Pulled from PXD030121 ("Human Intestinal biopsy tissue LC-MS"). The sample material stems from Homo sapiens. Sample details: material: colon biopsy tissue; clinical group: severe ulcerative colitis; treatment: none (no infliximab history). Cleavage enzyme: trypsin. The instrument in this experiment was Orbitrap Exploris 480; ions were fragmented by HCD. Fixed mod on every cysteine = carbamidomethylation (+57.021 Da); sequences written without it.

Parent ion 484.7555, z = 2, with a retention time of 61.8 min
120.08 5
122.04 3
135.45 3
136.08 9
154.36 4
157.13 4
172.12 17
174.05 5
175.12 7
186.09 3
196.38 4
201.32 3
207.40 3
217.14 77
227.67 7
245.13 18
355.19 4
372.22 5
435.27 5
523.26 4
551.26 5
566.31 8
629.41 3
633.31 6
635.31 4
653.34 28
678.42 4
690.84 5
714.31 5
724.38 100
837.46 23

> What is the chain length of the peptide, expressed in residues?
The peptide has 8 residues.

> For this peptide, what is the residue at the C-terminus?
R = arginine.

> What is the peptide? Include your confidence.
MLASMIFR
P(correct): 99%

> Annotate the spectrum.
{"y1 +R": 175.12, "y3 +IF": 435.27, "y4 +M": 566.31, "y5 +S": 653.34, "y6 +A": 724.38, "y7 +L": 837.46, "b2 +ML": 245.13, "a2": 217.14, "Imm-F": 120.08}

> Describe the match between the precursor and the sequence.
The theoretical value, m/z 484.7564, yields a relative error of -1.9 ppm.

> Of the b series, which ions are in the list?
b2.